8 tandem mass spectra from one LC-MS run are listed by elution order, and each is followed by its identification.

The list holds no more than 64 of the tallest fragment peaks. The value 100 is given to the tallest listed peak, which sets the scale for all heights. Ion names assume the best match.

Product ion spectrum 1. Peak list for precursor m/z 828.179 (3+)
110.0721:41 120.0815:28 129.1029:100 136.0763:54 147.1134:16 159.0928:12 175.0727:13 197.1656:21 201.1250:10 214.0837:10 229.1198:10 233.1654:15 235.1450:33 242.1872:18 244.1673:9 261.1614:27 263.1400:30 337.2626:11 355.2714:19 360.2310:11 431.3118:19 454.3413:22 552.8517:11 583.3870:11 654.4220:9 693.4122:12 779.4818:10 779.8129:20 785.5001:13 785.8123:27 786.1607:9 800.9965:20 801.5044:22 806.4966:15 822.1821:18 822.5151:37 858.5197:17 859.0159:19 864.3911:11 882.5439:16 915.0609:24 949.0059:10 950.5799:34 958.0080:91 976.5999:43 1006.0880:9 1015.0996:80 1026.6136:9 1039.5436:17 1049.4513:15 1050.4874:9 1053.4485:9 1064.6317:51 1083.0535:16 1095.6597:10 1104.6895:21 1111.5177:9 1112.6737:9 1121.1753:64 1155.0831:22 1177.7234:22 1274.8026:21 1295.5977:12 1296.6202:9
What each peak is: 147.1134: y1; 431.3118: y3; 693.4122: y5; 806.4966: y6; 976.5999: y8; 1104.6895: y9; 552.8517: y9++; 1274.8026: y11; 800.9965: y14++; 858.5197: y15++; 915.0609: y16++; 950.5799: y17++; 1015.0996: y18++; 1064.6317: y19++; 1121.1753: y20++; 1177.7234: y21++; 242.1872: b2; 355.2714: b3; 454.3413: b4; 583.3870: b5; 654.4220: b6; 882.5439: b8; 1095.6597: b10; 1026.6136: b19++; 129.1029: y1-H2O; 1006.0880: y18-H2O++; 1112.6737: y20-NH3++; 337.2626: b3-H2O; 822.1821: p-H2O+++; 822.5151: p-NH3+++; 201.1250: int(VE-CO); 229.1198: int(VE); 233.1654: int(IF-CO); 261.1614: int(IF); 120.0815: imm(F); 801.5044: y14++ iso1; 859.0159: y15++ iso1
Proposed sequence: KLLVEALDVNIGIKGLIFDRKK
Reliability: firm
Close rivals: none found
Modifications: none
Monoisotopic mass: 2481.5047 Da
Stretches of unproven order: V9-N10, G12-I13, G15-L16, F18-D19, R20-K21

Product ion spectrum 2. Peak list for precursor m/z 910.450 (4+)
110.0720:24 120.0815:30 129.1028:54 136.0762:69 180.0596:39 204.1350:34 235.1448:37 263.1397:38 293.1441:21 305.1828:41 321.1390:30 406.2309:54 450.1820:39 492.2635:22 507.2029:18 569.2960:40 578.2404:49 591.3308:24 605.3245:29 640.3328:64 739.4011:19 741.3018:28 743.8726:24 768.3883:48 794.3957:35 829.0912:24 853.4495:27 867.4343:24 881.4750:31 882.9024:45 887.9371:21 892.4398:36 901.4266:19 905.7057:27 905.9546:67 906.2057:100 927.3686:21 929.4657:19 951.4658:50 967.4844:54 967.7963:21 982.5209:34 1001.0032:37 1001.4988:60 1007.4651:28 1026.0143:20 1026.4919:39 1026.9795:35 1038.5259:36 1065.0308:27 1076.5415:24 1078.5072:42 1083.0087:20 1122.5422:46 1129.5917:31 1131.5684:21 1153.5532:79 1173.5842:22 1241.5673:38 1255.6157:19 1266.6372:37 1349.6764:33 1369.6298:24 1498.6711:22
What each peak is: 204.1350: y2; 305.1828: y3; 406.2309: y4; 569.2960: y5; 640.3328: y6; 739.4011: y7; 853.4495: y8; 967.4844: y9; 1038.5259: y10; 1153.5532: y11; 1266.6372: y12; 1026.0143: y18++; 1076.5415: y19++; 1173.5842: y21++; 605.3245: b5; 768.3883: b6; 881.4750: b7; 982.5209: b8; 1129.5917: b9; 1349.6764: b11; 743.8726: b12++; 794.3957: b13++; 951.4658: b15++; 1001.0032: b16++; 1065.0308: b17++; 1122.5422: b18++; 829.0912: b20+++; 867.4343: b21+++; 129.1028: y1-H2O; 905.7057: p-H2O++++; 905.9546: p-NH3++++; 110.0720: imm(H); 120.0815: imm(F); 136.0762: imm(Y); 906.2057: p-NH3++++ iso1; 1001.4988: b16++ iso1
Proposed sequence: RMGFLYLTFYGHTWQVQDKIDANNVAYTTGK at M+1
Reliability: good
Close rivals: none found
Modifications: none
Monoisotopic mass: 3636.7824 Da
Stretches of unproven order: R1-L5, W14-Q15, G30-K31

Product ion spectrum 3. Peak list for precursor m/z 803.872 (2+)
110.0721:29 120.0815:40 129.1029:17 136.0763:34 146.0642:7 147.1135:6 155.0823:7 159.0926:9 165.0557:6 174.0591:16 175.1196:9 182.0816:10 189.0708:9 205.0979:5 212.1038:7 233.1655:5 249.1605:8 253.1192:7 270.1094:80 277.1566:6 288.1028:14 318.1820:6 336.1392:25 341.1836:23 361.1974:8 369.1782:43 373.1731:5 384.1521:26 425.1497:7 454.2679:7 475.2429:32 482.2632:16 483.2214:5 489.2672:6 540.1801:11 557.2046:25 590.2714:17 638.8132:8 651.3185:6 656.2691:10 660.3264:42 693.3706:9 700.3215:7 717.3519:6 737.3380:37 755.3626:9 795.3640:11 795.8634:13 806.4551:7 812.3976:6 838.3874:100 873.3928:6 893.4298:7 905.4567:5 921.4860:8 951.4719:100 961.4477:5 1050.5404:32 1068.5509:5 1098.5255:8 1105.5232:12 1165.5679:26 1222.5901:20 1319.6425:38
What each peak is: 175.1196: y1; 361.1974: y2; 475.2429: y3; 590.2714: y4; 737.3380: y5; 838.3874: y6; 951.4719: y7; 1050.5404: y8; 1165.5679: y9; 1222.5901: y10; 1319.6425: y11; 660.3264: y11++; 717.3519: y12++; 174.0591: b1; 288.1028: b2; 557.2046: b5; 656.2691: b6; 651.3185: y11-H2O++; 425.1497: b4-NH3; 540.1801: b5-NH3; 146.0642: a1; 795.3640: p-NH3++; 155.0823: int(PG); 212.1038: int(NP); 270.1094: int(PGD); 369.1782: int(PGDV); 384.1521: int(NPGD); 482.2632: int(PGDVI); 120.0815: imm(F); 159.0926: imm(W); 795.8634: p-NH3++ iso1
Proposed sequence: (+42.01)-MNPGDVITFDNWR
Reliability: firm
Close rivals: none found
Modifications: acetylation on the N-terminus
Monoisotopic mass: 1605.7246 Da
Stretches of unproven order: none

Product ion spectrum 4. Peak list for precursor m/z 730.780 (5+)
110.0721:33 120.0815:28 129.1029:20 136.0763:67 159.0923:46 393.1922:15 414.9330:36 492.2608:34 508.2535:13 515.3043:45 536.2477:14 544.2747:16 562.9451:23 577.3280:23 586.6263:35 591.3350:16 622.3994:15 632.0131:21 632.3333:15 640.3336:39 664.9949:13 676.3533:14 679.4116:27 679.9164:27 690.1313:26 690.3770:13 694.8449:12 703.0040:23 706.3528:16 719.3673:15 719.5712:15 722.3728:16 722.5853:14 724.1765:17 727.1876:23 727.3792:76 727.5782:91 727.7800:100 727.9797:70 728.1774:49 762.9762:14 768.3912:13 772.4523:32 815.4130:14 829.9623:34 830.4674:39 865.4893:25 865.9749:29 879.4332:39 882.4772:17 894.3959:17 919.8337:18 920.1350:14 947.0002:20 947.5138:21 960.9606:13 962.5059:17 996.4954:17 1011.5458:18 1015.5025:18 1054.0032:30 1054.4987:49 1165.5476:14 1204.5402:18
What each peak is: 414.9330: y10+++; 679.4116: y11++; 772.4523: y12++; 515.3043: y12+++; 829.9623: y13++; 865.4893: y14++; 577.3280: y14+++; 947.0002: y15++; 962.5059: y24+++; 536.2477: b4; 894.3959: b8; 815.4130: b14++; 562.9451: b15+++; 879.4332: b16++; 586.6263: b16+++; 960.9606: b17++; 996.4954: b18++; 1054.0032: b19++; 703.0040: b19+++; 1204.5402: b21++; 508.2535: a4; 727.1876: p-H2O^5; 727.3792: p-NH3^5; 110.0721: imm(H); 136.0763: imm(Y); 159.0923: imm(W); 679.9164: y11++ iso1; 727.5782: p-NH3^5 iso1; 727.7800: p-NH3^5 iso2; 727.9797: p-NH3^5 iso3; 830.4674: y13++ iso1; 1054.4987: b19++ iso1
Proposed sequence: RSYEAGTEISRHLEGAYADWDVVMSRLRILR
Reliability: good
Close rivals: none found
Modifications: none
Monoisotopic mass: 3648.8583 Da
Stretches of unproven order: R1-E4, A5-T7, I9-E14, V22-R31

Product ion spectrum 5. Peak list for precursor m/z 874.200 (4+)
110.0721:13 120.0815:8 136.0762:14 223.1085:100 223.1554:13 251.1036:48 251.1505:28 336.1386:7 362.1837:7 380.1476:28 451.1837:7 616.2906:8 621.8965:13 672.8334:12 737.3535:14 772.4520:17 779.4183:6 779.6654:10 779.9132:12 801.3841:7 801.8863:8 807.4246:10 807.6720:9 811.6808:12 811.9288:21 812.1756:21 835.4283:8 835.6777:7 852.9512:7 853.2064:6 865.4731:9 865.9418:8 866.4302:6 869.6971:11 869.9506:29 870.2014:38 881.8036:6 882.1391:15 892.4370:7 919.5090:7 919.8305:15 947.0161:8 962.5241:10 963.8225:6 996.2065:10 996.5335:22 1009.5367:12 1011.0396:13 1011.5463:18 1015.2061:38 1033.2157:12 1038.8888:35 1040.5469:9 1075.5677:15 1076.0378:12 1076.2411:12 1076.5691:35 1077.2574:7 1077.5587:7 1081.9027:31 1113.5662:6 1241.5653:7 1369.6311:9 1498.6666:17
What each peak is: 621.8965: y10++; 772.4520: y12++; 865.4731: y14++; 947.0161: y15++; 1011.0396: y17++; 1075.5677: y18++; 881.8036: y22+++; 919.5090: y23+++; 962.5241: y24+++; 996.2065: y25+++; 1015.2061: y26+++; 1038.8888: y27+++; 779.4183: y27++++; 1081.9027: y28+++; 811.6808: y28++++; 251.1036: b2; 380.1476: b3; 451.1837: b4; 616.2906: b11++; 672.8334: b12++; 737.3535: b13++; 801.3841: b15++; 223.1085: a2; 869.6971: p-H2O++++; 869.9506: p-NH3++++; 223.1554: int(HL-CO); 251.1505: int(HL); 110.0721: imm(H); 136.0762: imm(Y); 779.6654: y27++++ iso1; 779.9132: y27++++ iso2; 801.8863: b15++ iso1; 811.9288: y28++++ iso1; 812.1756: y28++++ iso2; 870.2014: p-NH3++++ iso1; 882.1391: y22+++ iso1; 996.5335: y25+++ iso1; 1011.5463: y17++ iso1
Proposed sequence: SYEAGTEISRHLEGAYADWDVVMSRLRILR
Reliability: good
Close rivals: none found
Modifications: none
Monoisotopic mass: 3492.7572 Da
Stretches of unproven order: S1-Y2, S9-H11, G14-A15, A17-D18, W19-D20, V21-R30

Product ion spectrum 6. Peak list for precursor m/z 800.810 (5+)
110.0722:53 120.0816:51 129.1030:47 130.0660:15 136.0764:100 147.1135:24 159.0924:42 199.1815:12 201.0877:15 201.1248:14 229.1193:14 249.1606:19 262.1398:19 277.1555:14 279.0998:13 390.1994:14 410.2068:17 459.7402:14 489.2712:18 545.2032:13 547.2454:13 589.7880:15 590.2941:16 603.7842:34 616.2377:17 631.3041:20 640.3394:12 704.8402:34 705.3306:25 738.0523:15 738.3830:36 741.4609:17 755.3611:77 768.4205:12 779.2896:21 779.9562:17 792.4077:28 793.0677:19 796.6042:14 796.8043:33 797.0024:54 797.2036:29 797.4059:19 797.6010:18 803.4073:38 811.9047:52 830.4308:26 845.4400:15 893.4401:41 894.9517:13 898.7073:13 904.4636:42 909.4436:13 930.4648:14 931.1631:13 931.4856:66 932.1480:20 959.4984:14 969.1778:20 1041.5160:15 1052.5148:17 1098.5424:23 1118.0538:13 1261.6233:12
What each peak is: 147.1135: y1; 262.1398: y2; 390.1994: y3; 489.2712: y4; 803.4073: y6; 904.4636: y7; 1041.5160: y8; 1098.5424: y9; 631.3041: y10++; 704.8402: y11++; 755.3611: y12++; 811.9047: y13++; 893.4401: y14++; 797.4059: y19+++; 129.1030: y1-H2O; 797.2036: p-H2O^5; 201.1248: int(EV-CO); 229.1193: int(EV); 249.1606: int(LY-CO); 277.1555: int(LY); 110.0722: imm(H); 120.0816: imm(F); 136.0764: imm(Y); 159.0924: imm(W)
Proposed sequence: (+42.01)-LTGASDKPGEVSKLGKRMGFLYLTFYGHTWQVQDK
Reliability: good
Close rivals: none found
Modifications: acetylation on the N-terminus
Monoisotopic mass: 3999.0353 Da
Stretches of unproven order: L1-K16, R17-L21, W30-Q31

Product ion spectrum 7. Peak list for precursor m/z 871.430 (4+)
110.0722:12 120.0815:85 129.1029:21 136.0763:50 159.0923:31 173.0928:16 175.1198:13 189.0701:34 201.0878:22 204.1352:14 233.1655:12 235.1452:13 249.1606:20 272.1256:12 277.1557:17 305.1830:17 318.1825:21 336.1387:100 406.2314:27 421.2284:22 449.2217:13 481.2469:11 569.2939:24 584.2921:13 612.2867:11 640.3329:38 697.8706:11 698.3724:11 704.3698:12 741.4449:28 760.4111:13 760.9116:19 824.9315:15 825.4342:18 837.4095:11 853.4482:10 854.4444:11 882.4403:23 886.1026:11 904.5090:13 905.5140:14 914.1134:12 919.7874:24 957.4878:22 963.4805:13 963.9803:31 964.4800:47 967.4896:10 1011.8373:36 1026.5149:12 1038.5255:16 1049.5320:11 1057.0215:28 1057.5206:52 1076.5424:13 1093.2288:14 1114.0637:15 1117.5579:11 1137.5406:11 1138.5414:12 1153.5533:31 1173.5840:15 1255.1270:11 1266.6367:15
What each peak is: 204.1352: y2; 305.1830: y3; 406.2314: y4; 569.2939: y5; 640.3329: y6; 853.4482: y8; 967.4896: y9; 1038.5255: y10; 1153.5533: y11; 1266.6367: y12; 697.8706: y13++; 1076.5424: y19++; 1173.5840: y21++; 886.1026: y23+++; 919.7874: y24+++; 957.4878: y25+++; 1011.8373: y26+++; 1049.5320: y27+++; 1117.5579: y29+++; 189.0701: b2; 336.1387: b3; 449.2217: b4; 612.2867: b5; 129.1029: y1-H2O; 421.2284: a4; 584.2921: a5; 249.1606: int(LY-CO); 277.1557: int(LY); 318.1825: int(GFL); 481.2469: int(GFLY); 110.0722: imm(H); 120.0815: imm(F); 136.0763: imm(Y); 159.0923: imm(W); 698.3724: y13++ iso1; 854.4444: y8 iso1
Proposed sequence: MGFLYLTFYGHTWQVQDKIDANNVAYTTGK at M+1
Reliability: good
Close rivals: none found
Modifications: none
Monoisotopic mass: 3480.6813 Da
Stretches of unproven order: F8-Y9, G10-H11, T12-D17, N23-V24, G29-K30

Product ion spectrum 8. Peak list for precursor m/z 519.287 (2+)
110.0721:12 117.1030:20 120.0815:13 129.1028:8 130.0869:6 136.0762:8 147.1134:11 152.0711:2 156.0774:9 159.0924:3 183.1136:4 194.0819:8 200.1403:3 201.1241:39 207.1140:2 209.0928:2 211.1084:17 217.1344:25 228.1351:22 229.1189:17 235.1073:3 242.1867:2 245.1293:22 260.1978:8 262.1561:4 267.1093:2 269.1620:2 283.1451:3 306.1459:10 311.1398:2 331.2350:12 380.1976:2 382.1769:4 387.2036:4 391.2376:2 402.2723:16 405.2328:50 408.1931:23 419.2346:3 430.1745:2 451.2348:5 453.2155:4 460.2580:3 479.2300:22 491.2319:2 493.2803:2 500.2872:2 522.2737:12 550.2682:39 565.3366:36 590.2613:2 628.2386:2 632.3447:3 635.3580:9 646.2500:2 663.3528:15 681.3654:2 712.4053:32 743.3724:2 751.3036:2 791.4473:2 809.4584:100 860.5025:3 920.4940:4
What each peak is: 147.1134: y1; 260.1978: y2; 331.2350: y3; 402.2723: y4; 565.3366: y5; 712.4053: y6; 809.4584: y7; 405.2328: y7++; 229.1189: b2; 129.1028: y1-H2O; 130.0869: y1-NH3; 242.1867: y2-H2O; 211.1084: b2-H2O; 201.1241: a2; 207.1140: int(YA-CO); 217.1344: int(PF-CO); 235.1073: int(YA); 245.1293: int(PF); 283.1451: int(FY-CO); 306.1459: int(YAA); 311.1398: int(FY); 382.1769: int(FYA); 408.1931: int(PFY); 453.2155: int(FYAA); 479.2300: int(PFYA); 550.2682: int(PFYAA); 663.3528: int(PFYAAL); 120.0815: imm(F); 136.0762: imm(Y)
Proposed sequence: VQ(+0.98)PFYAALK
Reliability: good
Close rivals: none found
Modifications: deamidation on Q2
Monoisotopic mass: 1036.5593 Da
Stretches of unproven order: V1-Q2

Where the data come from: The sample under study is from Homo sapiens. The proteins had been digested by trypsin. The technique used to fragment the peptides was HCD.